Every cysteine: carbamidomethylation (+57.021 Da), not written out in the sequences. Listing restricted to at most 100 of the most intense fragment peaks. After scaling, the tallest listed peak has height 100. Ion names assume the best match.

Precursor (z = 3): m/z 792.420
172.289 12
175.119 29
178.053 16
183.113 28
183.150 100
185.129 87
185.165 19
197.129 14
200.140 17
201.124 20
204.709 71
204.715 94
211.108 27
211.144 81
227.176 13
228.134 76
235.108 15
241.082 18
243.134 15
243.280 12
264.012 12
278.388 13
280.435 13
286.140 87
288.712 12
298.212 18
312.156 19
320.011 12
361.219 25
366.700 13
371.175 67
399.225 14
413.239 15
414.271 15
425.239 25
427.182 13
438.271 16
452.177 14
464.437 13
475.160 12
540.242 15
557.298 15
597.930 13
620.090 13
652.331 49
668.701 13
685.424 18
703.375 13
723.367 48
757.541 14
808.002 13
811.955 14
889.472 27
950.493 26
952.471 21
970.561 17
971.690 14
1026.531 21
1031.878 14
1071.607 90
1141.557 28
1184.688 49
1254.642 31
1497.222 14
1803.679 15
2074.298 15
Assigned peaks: {"b2": 228.13, "y11": 1254.64, "y1": 175.12, "y10": 1141.56, "b2-NH3": 211.11, "y8": 889.47, "b17(2+)": 950.49, "y3": 361.22, "y9": 1026.53, "a2": 200.14, "b4": 438.27, "y5-H2O": 557.30, "y6": 703.38}
First choice: INPLCPVDLVIDHSVQVDVSR (0.99)
PTMs: only the fixed ones; Theoretical neutral mass: 2374.2315 Da; Explained intensity: 19%; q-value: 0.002; Neutral mass: 2374.238 Da; Residues whose order the peaks leave open: I1-N2, P3-L4, C5-V10, S14-V15, Q16-V17, V19-S20
Likely co-fragmented peptide: GVEILTDAVAVTLGPK (2+), giving b3 286.14, b4 399.23, y4 414.27, y7 685.42, y10 970.56, y11 1071.61, y12 1184.69

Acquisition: Proteolytic enzyme: trypsin. The mass spectrometer used for acquisition was Q Exactive.